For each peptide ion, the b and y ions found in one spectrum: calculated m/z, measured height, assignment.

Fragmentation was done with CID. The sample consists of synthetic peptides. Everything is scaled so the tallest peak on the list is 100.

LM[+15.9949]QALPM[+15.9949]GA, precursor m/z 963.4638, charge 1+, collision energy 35
[294.112] 2 y3
[389.185] 5 b3
[391.165] 100 y4
[460.222] 4 b4
[504.249] 12 y5
[573.307] 41 b5
[575.286] 4 y6
[670.359] 3 b6
[703.344] 2 y7
[817.395] 16 b7
[874.416] 9 b8

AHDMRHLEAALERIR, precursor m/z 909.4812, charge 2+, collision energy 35
[288.203] 1 y2
[444.304] 5 y3
[604.349] 3 y10++
[611.272] 4 b5
[682.399] 1 y11++
[687.833] 2 b12++
[748.331] 100 b6
[757.468] 3 y6
[765.883] 10 b13++
[805.433] 8 y13++
[822.425] 13 b14++
[828.505] 13 y7
[861.415] 6 b7
[990.457] 12 b8
[1070.632] 1 y9
[1132.532] 1 b10
[1207.691] 7 y10
[1245.616] 2 b11
[1374.658] 9 b12

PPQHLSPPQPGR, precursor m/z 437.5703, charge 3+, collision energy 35
[277.656] 4 y5++
[287.161] 3 b5++
[323.171] 2 b3
[326.182] 100 y6++
[329.193] 11 y3
[330.677] 25 b6++
[369.698] 8 y7++
[379.203] 11 b7++
[426.240] 4 y8++
[427.730] 6 b8++
[457.252] 2 y4
[460.230] 5 b4
[491.759] 6 b9++
[494.770] 2 y9++
[554.305] 14 y5
[573.314] 3 b5
[607.325] 2 y11++
[651.357] 11 y6
[660.346] 32 b6
[738.389] 2 y7

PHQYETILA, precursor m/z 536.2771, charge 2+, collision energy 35
[203.139] 12 y2
[235.119] 1 b2
[316.223] 3 y3
[328.145] 2 b5++
[363.178] 1 b3
[378.669] 2 b6++
[417.271] 4 y4
[435.211] 43 b7++
[487.751] 4 y8++
[491.753] 100 b8++
[546.313] 1 y5
[655.283] 8 b5
[709.377] 3 y6
[756.331] 10 b6
[869.415] 63 b7
[982.499] 1 b8

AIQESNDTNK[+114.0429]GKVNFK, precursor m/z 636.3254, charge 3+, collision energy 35
[185.128] 2 b2
[313.187] 6 b3
[408.224] 1 y3
[442.230] 4 b4
[467.777] 1 y7++
[507.293] 2 y4
[524.799] 3 y8++
[529.262] 2 b5
[575.322] 89 y9++
[608.284] 1 b10++
[689.857] 19 y11++
[692.409] 2 y6
[733.373] 56 y12++
[758.332] 2 b7
[797.895] 100 y13++
[861.924] 64 y14++

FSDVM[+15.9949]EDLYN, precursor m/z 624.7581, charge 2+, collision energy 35
[235.108] 3 b2
[296.124] 25 y2
[350.135] 3 b3
[409.208] 8 y3
[449.203] 12 b4
[524.235] 22 y4
[596.238] 47 b5
[653.278] 18 y5
[725.281] 25 b6
[800.313] 14 y6
[840.308] 11 b7
[899.382] 4 y7
[953.392] 47 b8
[1116.455] 100 b9

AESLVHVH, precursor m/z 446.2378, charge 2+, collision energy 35
[156.077] 10 y1
[201.087] 35 b2
[246.140] 1 y4++
[255.145] 12 y2
[288.119] 16 b3
[346.198] 79 y6++
[368.703] 3 b7++
[392.204] 39 y3
[401.203] 9 b4
[410.719] 14 y7++
[491.272] 49 y4
[500.271] 6 b5
[604.357] 22 y5
[637.330] 6 b6
[691.389] 100 y6
[736.399] 13 b7

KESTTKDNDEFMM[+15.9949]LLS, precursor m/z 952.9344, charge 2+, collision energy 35
[446.225] 1 b4
[547.272] 3 b5
[648.291] 1 b11++
[675.367] 10 b6
[713.811] 3 b12++
[730.326] 2 y12++
[757.362] 3 y6
[780.850] 3 y13++
[787.329] 12 b13++
[790.394] 8 b7
[824.366] 1 y14++
[843.871] 38 b14++
[886.405] 24 y7
[888.887] 6 y15++
[900.413] 100 b15++
[904.437] 4 b8
[1001.432] 1 y8
[1019.464] 11 b9
[1115.475] 2 y9
[1148.507] 10 b10
[1295.575] 8 b11
[1358.597] 1 y11
[1426.615] 7 b12
[1459.644] 2 y12
[1573.651] 2 b13
[1647.724] 3 y14

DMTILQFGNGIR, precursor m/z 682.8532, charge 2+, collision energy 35
[247.075] 5 b2
[288.203] 6 y2
[345.224] 12 y3
[348.122] 19 b3
[452.754] 4 y8++
[459.267] 21 y4
[461.206] 24 b4
[509.296] 3 y9++
[516.289] 64 y5
[559.819] 37 y10++
[574.291] 44 b5
[625.340] 2 y11++
[663.357] 79 y6
[702.349] 18 b6
[791.416] 89 y7
[849.417] 39 b7
[904.500] 100 y8
[906.439] 17 b8
[1017.584] 21 y9
[1020.482] 11 b9
[1077.503] 6 b10
[1118.632] 8 y10
[1190.587] 29 b11

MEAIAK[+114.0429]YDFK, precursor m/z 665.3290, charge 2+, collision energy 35
[261.090] 25 b2
[294.181] 22 y2
[332.127] 47 b3
[409.208] 8 y3
[443.227] 4 y6++
[445.212] 12 b4
[499.769] 3 y7++
[516.249] 6 b5
[535.287] 21 y8++
[572.271] 31 y4
[592.276] 3 b9++
[599.809] 6 y9++
[758.387] 20 b6
[814.409] 39 y5
[885.446] 100 y6
[921.450] 8 b7
[998.531] 24 y7
[1036.477] 23 b8
[1069.568] 36 y8
[1183.545] 7 b9
[1198.610] 3 y9

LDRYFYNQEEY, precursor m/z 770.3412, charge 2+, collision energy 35
[311.124] 4 y2
[385.219] 6 b3
[440.166] 3 y3
[548.283] 9 b4
[550.762] 9 b8++
[568.225] 5 y4
[615.283] 16 b9++
[656.286] 4 y9++
[679.804] 100 b10++
[682.268] 16 y5
[695.351] 29 b5
[713.799] 3 y10++
[845.331] 13 y6
[858.414] 44 b6
[972.457] 22 b7
[992.400] 5 y7
[1100.516] 27 b8
[1155.463] 4 y8
[1229.559] 29 b9
[1311.564] 1 y9
[1358.601] 6 b10

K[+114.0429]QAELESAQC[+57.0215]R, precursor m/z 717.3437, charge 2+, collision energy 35
[335.150] 11 y2
[371.204] 21 b2
[407.209] 5 b6++
[442.241] 21 b3
[463.208] 17 y3
[534.245] 18 y4
[571.283] 22 b4
[596.275] 2 y10++
[621.277] 65 y5
[684.367] 27 b5
[750.320] 47 y6
[813.410] 30 b6
[863.404] 49 y7
[900.442] 10 b7
[971.479] 11 b8
[992.447] 41 y8
[1063.484] 100 y9
[1099.538] 9 b9
[1191.542] 5 y10
[1259.568] 4 b10